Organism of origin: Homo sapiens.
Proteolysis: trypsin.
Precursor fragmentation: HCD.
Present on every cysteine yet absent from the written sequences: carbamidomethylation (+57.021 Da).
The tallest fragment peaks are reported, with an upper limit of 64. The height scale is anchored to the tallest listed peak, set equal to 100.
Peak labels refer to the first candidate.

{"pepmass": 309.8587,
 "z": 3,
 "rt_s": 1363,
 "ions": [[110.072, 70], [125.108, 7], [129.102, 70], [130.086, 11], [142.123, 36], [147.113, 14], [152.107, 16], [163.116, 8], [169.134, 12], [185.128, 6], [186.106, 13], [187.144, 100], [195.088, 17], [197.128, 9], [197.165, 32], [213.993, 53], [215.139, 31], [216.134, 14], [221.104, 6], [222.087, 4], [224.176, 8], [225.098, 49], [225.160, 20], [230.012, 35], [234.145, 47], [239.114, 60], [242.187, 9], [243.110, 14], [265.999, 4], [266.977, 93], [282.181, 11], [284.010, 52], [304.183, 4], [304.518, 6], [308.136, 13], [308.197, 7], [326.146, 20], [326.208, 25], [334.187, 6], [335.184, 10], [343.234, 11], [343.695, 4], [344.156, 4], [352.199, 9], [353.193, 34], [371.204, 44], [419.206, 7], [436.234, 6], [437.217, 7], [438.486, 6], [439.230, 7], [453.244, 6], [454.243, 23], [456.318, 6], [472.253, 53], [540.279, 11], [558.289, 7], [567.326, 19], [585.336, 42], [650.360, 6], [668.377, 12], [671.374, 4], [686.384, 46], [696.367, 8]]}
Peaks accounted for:
m/z 110.072: imm H
m/z 129.102: y1-H2O
m/z 130.086: y1-NH3
m/z 147.113: y1
m/z 163.116: b3-H2O++
m/z 186.106: y3++
m/z 216.134: y2-H2O
m/z 224.176: b2-H2O
m/z 225.160: b2-NH3
m/z 234.145: y2
m/z 242.187: b2
m/z 304.183: prec-NH3+++
m/z 308.136: THS-H2O internal
m/z 326.146: THS internal
m/z 326.208: b3-NH3
m/z 334.187: LTH-H2O internal
m/z 335.184: y6-NH3++
m/z 343.234: b3
m/z 343.695: y6++
m/z 352.199: LTH internal
m/z 353.193: y3-H2O
m/z 371.204: y3
m/z 439.230: LTHS internal
m/z 453.244: TLTH internal
m/z 454.243: y4-H2O
m/z 456.318: b4
m/z 472.253: y4
m/z 567.326: y5-H2O
m/z 585.336: y5
m/z 668.377: y6-H2O
m/z 686.384: y6
Peptide: KLTLTHSK - 0.99
Modifications: none
Calculated mass: 926.5549 Da
Mass error: -0.7 ppm
Intensity explained: 48%
Protein match: Dedicator of cytokinesis protein 8 (DOCK8, Q8NF50)
Protein positions: 1767-1774
Observed mass: 926.554 Da
Residues the ladder does not order: K1-L2